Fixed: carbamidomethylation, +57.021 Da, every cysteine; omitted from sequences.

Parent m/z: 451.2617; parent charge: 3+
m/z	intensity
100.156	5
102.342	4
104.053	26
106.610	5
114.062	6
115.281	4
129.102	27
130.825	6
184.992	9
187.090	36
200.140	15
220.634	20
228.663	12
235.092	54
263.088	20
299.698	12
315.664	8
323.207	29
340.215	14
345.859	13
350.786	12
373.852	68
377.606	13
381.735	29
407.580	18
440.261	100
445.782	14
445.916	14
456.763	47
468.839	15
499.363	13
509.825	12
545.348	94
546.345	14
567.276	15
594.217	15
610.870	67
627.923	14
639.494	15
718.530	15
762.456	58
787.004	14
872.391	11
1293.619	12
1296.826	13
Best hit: MMAKKPPKPAPR
Confidence in the match: 0.99
Modifications: none | Elemental formula: C60H106N18O13S2 | Theoretical neutral mass: 1350.7628 Da | Error: +0.3 ppm | Share of listed intensity explained: 58% | Order taken from the database: P6-K8, P9-R12
Assigned peaks: 440.261 -> y4, 220.634 -> y4(2+), 762.456 -> y7, 381.735 -> y7(2+), 445.782 -> y8(2+), 509.825 -> y9(2+), 545.348 -> y10(2+), 610.870 -> y11(2+), 407.580 -> y11(3+), 263.088 -> b2, 456.763 -> b8(2+), 235.092 -> a2, 200.140 -> int. AK, 323.207 -> int. KPP, 104.053 -> imm(M)

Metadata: Sample details: run type: standard. Fragmentation was done with HCD. Origin: chemical peptide synthesis.